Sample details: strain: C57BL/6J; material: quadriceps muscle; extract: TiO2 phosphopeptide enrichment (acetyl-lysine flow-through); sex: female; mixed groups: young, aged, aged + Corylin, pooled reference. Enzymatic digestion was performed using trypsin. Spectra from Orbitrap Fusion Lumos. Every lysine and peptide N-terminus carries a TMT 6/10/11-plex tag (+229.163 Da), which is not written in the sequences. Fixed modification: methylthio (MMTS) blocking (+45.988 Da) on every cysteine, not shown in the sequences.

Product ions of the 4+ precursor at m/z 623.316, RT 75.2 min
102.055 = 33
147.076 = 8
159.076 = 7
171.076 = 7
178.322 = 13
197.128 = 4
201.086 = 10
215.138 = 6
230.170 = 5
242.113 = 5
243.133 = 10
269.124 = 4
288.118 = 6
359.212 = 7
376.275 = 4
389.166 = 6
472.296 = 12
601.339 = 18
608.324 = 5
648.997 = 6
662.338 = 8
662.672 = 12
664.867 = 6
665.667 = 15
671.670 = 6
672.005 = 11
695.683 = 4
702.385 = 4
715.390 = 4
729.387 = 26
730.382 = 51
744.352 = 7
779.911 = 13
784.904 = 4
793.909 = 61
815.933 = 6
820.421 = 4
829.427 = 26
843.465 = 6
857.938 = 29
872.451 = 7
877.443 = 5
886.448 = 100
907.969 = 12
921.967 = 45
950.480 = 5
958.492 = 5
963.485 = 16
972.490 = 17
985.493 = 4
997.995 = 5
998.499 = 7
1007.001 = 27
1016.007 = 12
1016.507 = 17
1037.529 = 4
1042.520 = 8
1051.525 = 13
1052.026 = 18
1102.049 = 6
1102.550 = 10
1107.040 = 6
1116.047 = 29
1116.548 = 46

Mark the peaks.
b(1)+ (359.212) | b(2)+ (472.296) | b(3)+ (601.339) | b(4)+ (730.382) | b(5)+ (843.465) | b(8)++ (608.324) | b(9)++ (664.867) | b(10)++ (729.387) | b(11)++ (793.909) | b(12)++ (829.427) | b(13)++ (857.938) | b(14)++ (886.448) | b(15)++ (921.967) | b(16)++ (972.490) | b(17)++ (1016.007) | b(18)++ (1051.525) | y(2)-H2O+ (243.133) | b(11)-H2O++ (784.904) | b(12)-H2O++ (820.421) | b(14)-H2O++ (877.443) | b(16)-H2O++ (963.485) | b(17)-H2O++ (1007.001) | b(18)-H2O++ (1042.520) | b(19)-NH3++ (1107.040) | a(4)+ (702.385) | SA internal (159.076) | EA internal (201.086) | immonium E (102.055) | cleaved tag (230.170) | b(17)++ M+1 (1016.507) | b(18)++ M+1 (1052.026)

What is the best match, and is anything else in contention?
* ELEEISERLEEAGGATSAQIE, confident

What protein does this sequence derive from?
Myosin-2 (Myh2, G3UW82), residues 1149 to 1169; the same sequence is also encoded elsewhere (other genes: 2).

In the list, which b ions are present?
b1, b2, b3, b4, b5, b8, b9, b10, b11, b12, b13, b14, b15, b16, b17 and b18.